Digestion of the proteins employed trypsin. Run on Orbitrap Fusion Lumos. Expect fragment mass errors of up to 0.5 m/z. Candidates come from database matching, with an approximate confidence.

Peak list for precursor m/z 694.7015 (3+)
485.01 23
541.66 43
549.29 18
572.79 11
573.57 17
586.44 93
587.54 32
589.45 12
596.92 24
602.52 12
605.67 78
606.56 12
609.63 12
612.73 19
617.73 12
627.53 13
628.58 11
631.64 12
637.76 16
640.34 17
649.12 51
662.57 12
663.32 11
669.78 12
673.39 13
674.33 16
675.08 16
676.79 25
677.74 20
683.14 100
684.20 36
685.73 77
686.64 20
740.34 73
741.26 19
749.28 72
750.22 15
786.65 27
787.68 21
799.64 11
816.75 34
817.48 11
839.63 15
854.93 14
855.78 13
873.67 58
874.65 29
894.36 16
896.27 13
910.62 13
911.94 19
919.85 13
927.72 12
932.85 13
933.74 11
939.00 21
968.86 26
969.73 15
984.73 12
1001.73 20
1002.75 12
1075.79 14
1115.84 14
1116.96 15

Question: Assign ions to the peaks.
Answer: 586.44 y5, 605.67 b10 2+, 749.28 b13 2+, 873.67 y8, 649.12 b11 2+, 541.66 b9 2+, 587.54 y5 13C, 874.65 y8 13C, 786.65 y7, 968.86 b17 2+ or y17-H2O 2+, 485.01 b8 2+, 1001.73 y9, 911.94 b16 2+, 839.63 b7, 627.53 b5, 1002.75 y9 13C

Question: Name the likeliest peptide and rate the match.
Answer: KVM(ox)DHLVELQSSIPDLNK
Match confidence: 0.98

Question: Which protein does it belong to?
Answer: phosphoglucomutase (alpha-D-glucose-1,6-bisphosphate-dependent) (SELMODRAFT_270074, D8TDK3), residues 463 to 480 (shared; other genes: 1).

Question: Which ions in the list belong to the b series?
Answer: b5, b7, b8, b9, b10, b11, b13 and b16.

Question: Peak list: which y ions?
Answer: y5, y7, y8 and y9.

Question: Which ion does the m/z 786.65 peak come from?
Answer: The signal at m/z 786.65 is annotated y7: the last 7 residues (SIPDLNK), charge 1+.